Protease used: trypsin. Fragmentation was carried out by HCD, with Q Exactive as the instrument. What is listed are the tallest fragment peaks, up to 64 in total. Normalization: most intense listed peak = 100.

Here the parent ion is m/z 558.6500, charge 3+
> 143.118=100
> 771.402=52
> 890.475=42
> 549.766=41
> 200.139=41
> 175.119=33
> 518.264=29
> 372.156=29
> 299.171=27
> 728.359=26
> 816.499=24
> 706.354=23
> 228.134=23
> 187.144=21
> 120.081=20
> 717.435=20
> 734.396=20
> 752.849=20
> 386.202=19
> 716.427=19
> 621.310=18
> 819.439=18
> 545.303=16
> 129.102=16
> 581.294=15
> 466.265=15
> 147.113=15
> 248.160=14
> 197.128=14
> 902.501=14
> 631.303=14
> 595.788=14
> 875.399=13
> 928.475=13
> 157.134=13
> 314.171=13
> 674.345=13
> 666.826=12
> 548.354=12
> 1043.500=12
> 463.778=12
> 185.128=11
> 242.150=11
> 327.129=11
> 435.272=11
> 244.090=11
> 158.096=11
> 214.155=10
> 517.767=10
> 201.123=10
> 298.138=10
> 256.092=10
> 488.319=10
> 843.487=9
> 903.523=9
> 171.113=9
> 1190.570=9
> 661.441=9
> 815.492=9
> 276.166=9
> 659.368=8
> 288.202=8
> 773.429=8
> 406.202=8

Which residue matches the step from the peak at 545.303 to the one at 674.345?
The match is glutamate (E): gap 129.042, residue mass 129.043.

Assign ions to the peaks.
mz,ion
157.134,a2
175.119,y1
185.128,b2
288.202,y2
386.202,y6(2+)
435.272,b4
545.303,y4
548.354,b5
661.441,b6
674.345,y5
771.402,y6

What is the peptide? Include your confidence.
LALHLLNQPEEQIR
How sure: 99%

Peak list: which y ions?
y1, y2, y4, y5 and y6.

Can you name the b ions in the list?
b2, b4, b5 and b6.

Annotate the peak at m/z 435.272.
The signal at m/z 435.272 corresponds to b4, namely the first 4 residues (LALH), charge 1+.

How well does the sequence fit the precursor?
Calculated m/z: 558.6493; error: +1.3 ppm.